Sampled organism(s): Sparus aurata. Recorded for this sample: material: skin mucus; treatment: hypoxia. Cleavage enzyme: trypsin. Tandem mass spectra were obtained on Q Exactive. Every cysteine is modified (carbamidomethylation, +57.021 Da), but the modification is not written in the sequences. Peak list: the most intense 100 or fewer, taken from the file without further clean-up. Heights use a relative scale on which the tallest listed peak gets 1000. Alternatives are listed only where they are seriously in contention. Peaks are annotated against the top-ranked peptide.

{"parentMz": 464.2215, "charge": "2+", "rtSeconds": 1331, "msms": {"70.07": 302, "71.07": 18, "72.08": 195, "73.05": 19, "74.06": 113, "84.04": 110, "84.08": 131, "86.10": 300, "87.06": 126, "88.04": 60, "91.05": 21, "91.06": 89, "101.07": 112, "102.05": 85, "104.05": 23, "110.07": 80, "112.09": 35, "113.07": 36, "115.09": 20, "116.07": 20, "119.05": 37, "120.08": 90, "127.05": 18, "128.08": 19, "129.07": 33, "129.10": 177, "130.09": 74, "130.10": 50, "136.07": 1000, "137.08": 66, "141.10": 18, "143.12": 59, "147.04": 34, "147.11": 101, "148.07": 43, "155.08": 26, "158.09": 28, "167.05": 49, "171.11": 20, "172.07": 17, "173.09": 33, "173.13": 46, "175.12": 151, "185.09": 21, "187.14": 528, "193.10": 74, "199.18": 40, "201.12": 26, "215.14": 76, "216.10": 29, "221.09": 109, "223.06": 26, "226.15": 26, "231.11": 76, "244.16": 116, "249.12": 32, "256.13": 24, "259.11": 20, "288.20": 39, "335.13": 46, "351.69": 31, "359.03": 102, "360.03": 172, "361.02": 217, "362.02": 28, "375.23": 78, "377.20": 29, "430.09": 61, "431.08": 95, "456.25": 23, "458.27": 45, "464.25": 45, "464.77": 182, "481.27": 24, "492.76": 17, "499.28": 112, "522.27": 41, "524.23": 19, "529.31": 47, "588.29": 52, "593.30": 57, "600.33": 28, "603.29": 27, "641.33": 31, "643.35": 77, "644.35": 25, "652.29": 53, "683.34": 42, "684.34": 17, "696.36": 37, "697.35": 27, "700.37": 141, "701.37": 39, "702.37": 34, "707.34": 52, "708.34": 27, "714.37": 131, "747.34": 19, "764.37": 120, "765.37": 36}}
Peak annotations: 175.12 (y1); 288.20 (y2); 375.23 (y3); 522.27 (y4); 593.30 (y5); 707.34 (y6); 764.37 (y7); 221.09 (b2); 335.13 (b3); 158.09 (y1-NH3); 458.27 (y4-CH4SO); 529.31 (y5-CH4SO); 643.35 (y6-CH4SO); 700.37 (y7-CH4SO); 747.34 (y7-NH3); 193.10 (a2); 86.10 (imm. L/I); 87.06 (imm. N); 104.05 (imm. M); 112.09 (imm. R-NH3); 136.07 (imm. Y); 137.08 (imm. Y M+1); 644.35 (y6-CH4SO M+1); 701.37 (y7-CH4SO M+1); 702.37 (y7-CH4SO M+2); 708.34 (y6 M+1); 765.37 (y7 M+1)
Putative peptide: YGNAM[Oxidation]SIR
Est. probability: 0.99
Elemental formula: C38H62N12O13S
Calculated mass: 926.4280 Da
Taxon: Sparus aurata
Measured neutral mass: 926.428 Da